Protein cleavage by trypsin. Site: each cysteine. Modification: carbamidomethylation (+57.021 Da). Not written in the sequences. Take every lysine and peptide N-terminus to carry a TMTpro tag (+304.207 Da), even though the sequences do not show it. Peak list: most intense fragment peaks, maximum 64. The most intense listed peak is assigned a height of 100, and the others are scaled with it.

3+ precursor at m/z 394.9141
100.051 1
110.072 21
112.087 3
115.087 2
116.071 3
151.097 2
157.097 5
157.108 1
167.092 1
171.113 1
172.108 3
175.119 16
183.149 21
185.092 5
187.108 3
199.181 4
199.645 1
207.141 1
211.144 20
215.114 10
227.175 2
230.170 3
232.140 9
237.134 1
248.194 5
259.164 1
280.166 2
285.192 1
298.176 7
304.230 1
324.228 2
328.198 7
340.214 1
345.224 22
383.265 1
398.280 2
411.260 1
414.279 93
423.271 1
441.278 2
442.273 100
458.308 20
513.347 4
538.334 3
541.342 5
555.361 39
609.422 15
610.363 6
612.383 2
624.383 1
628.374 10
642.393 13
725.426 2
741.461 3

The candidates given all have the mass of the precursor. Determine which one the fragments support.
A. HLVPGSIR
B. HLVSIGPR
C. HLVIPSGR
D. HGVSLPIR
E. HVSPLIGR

HVSPLIGR, listed as E. A count of matched b and y ions gives 5 for A, 5 for B, 6 for C, 3 for D and 11 for E.

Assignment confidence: 0.99
Assignments: 442.273 -> b1; 414.279 -> a1; 555.361 -> y5; 345.224 -> y3; 183.149 -> int. PL-CO; 110.072 -> imm. H; 211.144 -> int. PL; 458.308 -> y4; 175.119 -> y1; 642.393 -> y6; 215.114 -> y2-NH3; 628.374 -> b3; 232.140 -> y2; 328.198 -> y3-NH3; 298.176 -> int. SPL; 610.363 -> b3-H2O; 541.342 -> b2; 157.097 -> int. SP-CO; 185.092 -> int. SP; 199.181 -> int. LI-CO; 513.347 -> a2; 741.461 -> y7; 538.334 -> y5-NH3; 187.108 -> int. VS; 112.087 -> imm. R-NH3; 324.228 -> int. PLI; 725.426 -> b4; 227.175 -> int. LI; 280.166 -> int. SPL-H2O; 441.278 -> y4-NH3; 624.383 -> y6-H2O; 171.113 -> int. IG; 157.108 -> y1-H2O; 411.260 -> int. SPLI